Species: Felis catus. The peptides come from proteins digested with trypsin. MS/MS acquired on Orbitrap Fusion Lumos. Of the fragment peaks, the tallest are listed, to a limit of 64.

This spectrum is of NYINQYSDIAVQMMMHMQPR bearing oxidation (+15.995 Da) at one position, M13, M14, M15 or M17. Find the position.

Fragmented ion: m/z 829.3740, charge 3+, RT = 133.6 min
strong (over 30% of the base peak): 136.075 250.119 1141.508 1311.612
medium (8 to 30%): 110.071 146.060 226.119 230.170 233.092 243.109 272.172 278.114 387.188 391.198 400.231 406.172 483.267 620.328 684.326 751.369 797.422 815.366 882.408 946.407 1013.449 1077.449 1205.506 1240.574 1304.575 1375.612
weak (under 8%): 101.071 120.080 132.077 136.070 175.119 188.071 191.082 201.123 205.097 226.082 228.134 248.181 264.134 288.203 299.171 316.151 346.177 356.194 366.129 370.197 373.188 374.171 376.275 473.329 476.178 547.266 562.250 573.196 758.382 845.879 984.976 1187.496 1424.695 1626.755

It sits on M17: NYINQYSDIAVQMMMHM(+15.99)QPR. Judged by y(4) at 547.266 and y(5) at 684.326, the fit is to M17 and not to M15. Localization to M17 is in line with y(4) at 547.266, y(5) at 684.326 and y(6) at 815.366; localization to M14 is not. y(5) at 684.326, y(6) at 815.366 and y(7) at 946.407 will fit M17 but will not fit M13.

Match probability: 99%
Ion assignments:
101.071  imm Q
110.071  imm H
136.075  imm Y
175.119  y(1)
226.119  internal QP
228.134  internal IN
243.109  internal NQ
250.119  a(2)
272.172  y(2)
278.114  b(2)
299.171  internal AVQ
316.151  internal SDI
356.194  internal INQ
366.129  internal YSD
373.188  b(3)-18
374.171  b(3)-17
387.188  internal SDIA
391.198  b(3)
400.231  y(3)
406.172  internal NQY
483.267  y(4)-64
547.266  y(4)
620.328  y(5)-64
684.326  y(5)
751.369  y(6)-64
815.366  y(6)
845.879  y(14)^2
882.408  y(7)-64
946.407  y(7)
1013.449  y(8)-64
1077.449  y(8)
1141.508  y(9)-64
1205.506  y(9)
1240.574  y(10)-64
1304.575  y(10)
1311.612  y(11)-64
1375.612  y(11)
1424.695  y(12)-64
1626.755  y(14)-64